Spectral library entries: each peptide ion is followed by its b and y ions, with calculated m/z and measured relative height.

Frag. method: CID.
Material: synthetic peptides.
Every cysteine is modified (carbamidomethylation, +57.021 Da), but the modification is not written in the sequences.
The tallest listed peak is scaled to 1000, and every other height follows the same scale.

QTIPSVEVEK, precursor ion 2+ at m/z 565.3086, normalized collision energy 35
230.114  70 <b2>
276.155  13 <y2>
302.171  3 <y5 2+>
343.198  66 <b3>
345.687  5 <y6 2+>
375.224  31 <y3>
394.213  1000 <y7 2+>
440.250  3 <b4>
450.755  49 <y8 2+>
501.279  6 <y9 2+>
504.266  111 <y4>
527.282  4 <b5>
603.335  38 <y5>
626.351  3 <b6>
690.367  75 <y6>
755.393  15 <b7>
787.420  778 <y7>
854.462  7 <b8>
900.504  82 <y8>
983.504  8 <b9>
1001.551  9 <y9>

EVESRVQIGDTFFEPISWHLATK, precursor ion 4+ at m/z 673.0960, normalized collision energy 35
229.118  15 <b2>
285.174  6 <y5 2+>
319.184  4 <y8 3+>
319.198  4 <y3>
351.534  6 <y9 3+>
358.161  13 <b3>
378.214  9 <y6 2+>
394.549  6 <y10 3+>
414.714  9 <b7 2+>
421.730  13 <y7 2+>
432.282  5 <y4>
443.571  17 <y11 3+>
445.193  9 <b4>
471.256  66 <b8 2+>
492.594  41 <y12 3+>
499.767  25 <b9 2+>
526.277  147 <y13 3+>
526.798  147 <y9 2+>
564.619  32 <y14 3+>
569.341  22 <y5>
583.626  194 <y15 3+>
591.319  78 <y10 2+>
601.294  93 <b5>
607.804  93 <b11 2+>
621.321  142 <y16 3+>
664.007  804 <y17 3+>
664.854  1000 <y11 2+>
681.338  18 <b12 2+>
697.030  16 <y18 3+>
700.362  21 <b6>
738.388  308 <y12 2+>
753.367  17 <b19 3+>
755.420  17 <y6>
788.912  160 <y13 2+>
791.062  5 <b20 3+>
814.741  65 <b21 3+>
819.394  32 <b14 2+>
828.421  31 <b7>
842.452  31 <y7>
846.425  283 <y14 2+>
848.424  19 <b22 3+>
867.920  52 <b15 2+>
874.936  722 <y15 2+>
924.462  90 <b16 2+>
931.478  301 <y16 2+>
941.505  16 <b8>
955.536  6 <y8>
995.507  39 <y17 2+>
998.527  9 <b9>
1045.041  10 <y18 2+>
1052.589  31 <y9>
1061.018  8 <b18 2+>
1129.547  1 <b19 2+>
1181.631  8 <y10>
1214.601  5 <b11>
1280.663  5 <y22 2+>
1328.700  5 <y11>
1361.670  3 <b12>

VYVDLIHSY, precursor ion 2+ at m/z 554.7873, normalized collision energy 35
182.081  17 <y1>
260.132  1 <y4 2+>
263.139  396 <b2>
269.113  46 <y2>
316.674  1 <y5 2+>
362.207  91 <b3>
374.187  2 <y6 2+>
406.172  168 <y3>
420.734  4 <b7 2+>
423.721  32 <y7 2+>
464.250  27 <b8 2+>
477.234  40 <b4>
505.253  36 <y8 2+>
519.256  168 <y4>
590.318  100 <b5>
632.340  69 <y5>
703.403  102 <b6>
747.367  382 <y6>
840.461  69 <b7>
846.436  1000 <y7>
927.493  29 <b8>
1009.499  49 <y8>

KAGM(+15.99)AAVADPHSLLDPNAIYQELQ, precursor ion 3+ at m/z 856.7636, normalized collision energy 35
257.161  1 <b3>
260.160  15 <y2>
389.203  17 <y3>
404.196  7 <b4>
416.205  1 <b9 2+>
475.233  1 <b5>
517.262  50 <y4>
533.261  6 <b11 2+>
546.270  4 <b6>
576.777  5 <b12 2+>
633.319  36 <b13 2+>
645.339  24 <b7>
680.325  229 <y5>
689.861  230 <b14 2+>
716.376  20 <b8>
747.375  281 <b15 2+>
793.409  69 <y6>
795.901  16 <b16 2+>
820.918  15 <y14 2+>
831.403  210 <b9>
864.446  1 <y7>
869.444  67 <y15 2+>
888.441  216 <b18 2+>
926.957  9 <y16 2+>
928.456  4 <b10>
944.983  1000 <b19 2+>
978.489  8 <y8>
1012.010  10 <y18 2+>
1026.515  373 <b20 2+>
1047.529  8 <y19 2+>
1065.515  3 <b11>
1075.542  103 <y9>
1083.047  8 <y20 2+>
1090.544  197 <b21 2+>
1152.547  1 <b12>
1155.065  449 <b22 2+>
1185.076  5 <y22 2+>
1190.569  74 <y10>
1211.607  625 <b23 2+>
1220.594  7 <y23 2+>
1265.631  2 <b13>
1303.653  9 <y11>
1378.715  1 <b14>
1416.737  1 <y12>
1493.742  15 <b15>
1503.769  1 <y13>
1775.875  1 <b18>
1923.945  1 <y17>

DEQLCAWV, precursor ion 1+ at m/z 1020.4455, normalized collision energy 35
304.166  2 <y2>
373.135  9 <b3>
375.203  1 <y3>
486.219  16 <b4>
535.233  32 <y4>
646.250  64 <b5>
648.317  19 <y5>
717.287  272 <b6>
776.376  23 <y6>
903.367  1000 <b7>
905.419  29 <y7>

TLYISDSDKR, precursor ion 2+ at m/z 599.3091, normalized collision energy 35
175.119  27 <y1>
215.139  116 <b2>
303.214  293 <y2>
354.170  45 <y6 2+>
378.202  307 <b3>
410.712  68 <y7 2+>
418.241  12 <y3>
491.286  74 <b4>
492.243  1000 <y8 2+>
505.273  141 <y4>
512.253  10 <b9 2+>
548.785  81 <y9 2+>
578.318  36 <b5>
620.300  136 <y5>
693.345  35 <b6>
707.332  683 <y6>
780.377  13 <b7>
820.416  447 <y7>
895.404  142 <b8>
983.479  408 <y8>
1023.499  11 <b9>
1096.563  1 <y9>

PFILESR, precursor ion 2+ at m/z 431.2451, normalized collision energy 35
175.119  8 <y1>
245.128  501 <b2>
262.151  209 <y2>
309.184  3 <y5 2+>
358.213  242 <b3>
382.719  19 <y6 2+>
391.194  163 <y3>
471.297  59 <b4>
504.278  481 <y4>
600.339  106 <b5>
617.362  1000 <y5>
687.371  5 <b6>
764.430  170 <y6>

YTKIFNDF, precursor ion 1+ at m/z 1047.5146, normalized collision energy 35
393.213  207 <b3>
395.156  18 <y3>
506.297  812 <b4>
542.225  58 <y4>
653.366  543 <b5>
655.309  158 <y5>
767.409  377 <b6>
783.404  494 <y6>
882.436  1000 <b7>
884.451  61 <y7>

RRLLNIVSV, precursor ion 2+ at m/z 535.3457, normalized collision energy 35
205.118  132 <y2>
270.192  16 <b4 2+>
304.187  12 <y3>
313.210  111 <b2>
327.214  375 <b5 2+>
383.756  614 <b6 2+>
417.271  7 <y4>
426.294  31 <b3>
433.290  1000 <b7 2+>
476.806  477 <b8 2+>
531.314  1 <y5>
539.378  18 <b4>
644.398  5 <y6>
653.421  40 <b5>
757.482  5 <y7>
766.505  80 <b6>
865.573  57 <b7>
913.583  23 <y8>
952.605  11 <b8>

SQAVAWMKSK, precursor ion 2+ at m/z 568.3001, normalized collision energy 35
216.098  445 <b2>
234.145  106 <y2>
287.135  496 <b3>
340.183  25 <y5 2+>
362.240  85 <y3>
375.702  44 <y6 2+>
386.203  123 <b4>
425.236  16 <y7 2+>
451.731  13 <b8 2+>
457.241  93 <b5>
460.755  174 <y8 2+>
493.280  232 <y4>
495.247  27 <b9 2+>
524.784  51 <y9 2+>
643.320  69 <b6>
679.360  449 <y5>
750.397  1000 <y6>
774.360  119 <b7>
849.465  502 <y7>
902.455  76 <b8>
920.502  920 <y8>
989.487  82 <b9>
1048.561  2 <y9>

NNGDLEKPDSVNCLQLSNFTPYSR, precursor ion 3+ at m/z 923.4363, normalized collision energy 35
286.115  7 <b3>
401.142  19 <b4>
425.214  55 <y3>
486.233  12 <y8 2+>
492.225  15 <b9 2+>
514.226  22 <b5>
522.267  1000 <y4>
535.741  5 <b10 2+>
606.804  41 <y10 2+>
623.315  650 <y5>
642.297  44 <b12 2+>
643.268  157 <b6>
663.346  38 <y11 2+>
722.312  64 <b13 2+>
743.361  48 <y12 2+>
770.383  277 <y6>
771.363  164 <b7>
778.854  119 <b14 2+>
800.383  147 <y13 2+>
842.883  234 <b15 2+>
868.416  74 <b8>
884.426  338 <y7>
893.433  111 <y15 2+>
899.425  619 <b16 2+>
942.941  93 <b17 2+>
950.947  37 <y16 2+>
971.458  681 <y8>
983.443  79 <b9>
999.473  170 <y17 2+>
999.963  170 <b18 2+>
1063.520  112 <y18 2+>
1070.475  25 <b10>
1073.497  554 <b19 2+>
1084.542  413 <y9>
1128.042  48 <y19 2+>
1169.543  110 <b11>
1212.601  152 <y10>
1254.079  22 <b22 2+>
1283.586  56 <b12>
1297.595  34 <b23 2+>
1325.685  34 <y11>
1327.629  53 <y23 2+>
1443.617  20 <b13>
1485.715  16 <y12>
1556.701  73 <b14>
1684.760  8 <b15>
1698.827  9 <y14>
1797.844  9 <b16>

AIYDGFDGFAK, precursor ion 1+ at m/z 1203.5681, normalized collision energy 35
365.218  10 <y3>
422.240  381 <y4>
463.219  6 <b4>
520.240  34 <b5>
537.267  126 <y5>
667.309  14 <b6>
684.335  70 <y6>
741.357  1000 <y7>
782.336  47 <b7>
839.357  59 <b8>
856.384  144 <y8>
986.425  126 <b9>
1019.447  280 <y9>
1057.463  76 <b10>
1132.531  18 <y10>

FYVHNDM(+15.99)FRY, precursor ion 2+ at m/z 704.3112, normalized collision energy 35
311.139  299 <b2>
331.158  5 <b5 2+>
338.182  48 <y2>
374.160  7 <y5 2+>
410.207  107 <b3>
431.182  16 <y6 2+>
462.189  27 <b7 2+>
485.251  56 <y3>
499.711  990 <y7 2+>
535.724  20 <b8 2+>
547.266  215 <b4>
549.245  1000 <y8 2+>
613.774  579 <b9 2+>
630.777  175 <y9 2+>
632.286  249 <y4>
661.309  160 <b5>
747.313  164 <y5>
776.336  179 <b6>
861.356  702 <y6>
923.372  42 <b7>
998.415  571 <y7>
1070.440  39 <b8>
1097.483  223 <y8>
1226.541  28 <b9>
1260.547  6 <y9>

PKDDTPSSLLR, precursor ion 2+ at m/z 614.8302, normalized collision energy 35
175.119  44 <y1>
226.155  224 <b2>
279.132  6 <b5 2+>
288.179  25 <y5 2+>
288.203  25 <y2>
341.182  156 <b3>
371.174  50 <b7 2+>
387.229  76 <y7 2+>
401.287  30 <y3>
414.690  38 <b8 2+>
456.209  395 <b4>
471.232  77 <b9 2+>
488.319  103 <y4>
502.256  58 <y9 2+>
557.257  438 <b5>
566.304  554 <y10 2+>
575.351  114 <y5>
654.309  21 <b6>
672.404  834 <y6>
741.341  120 <b7>
773.452  720 <y7>
828.373  33 <b8>
888.479  269 <y8>
941.457  42 <b9>
1003.505  1000 <y9>
1054.542  96 <b10>
1131.600  25 <y10>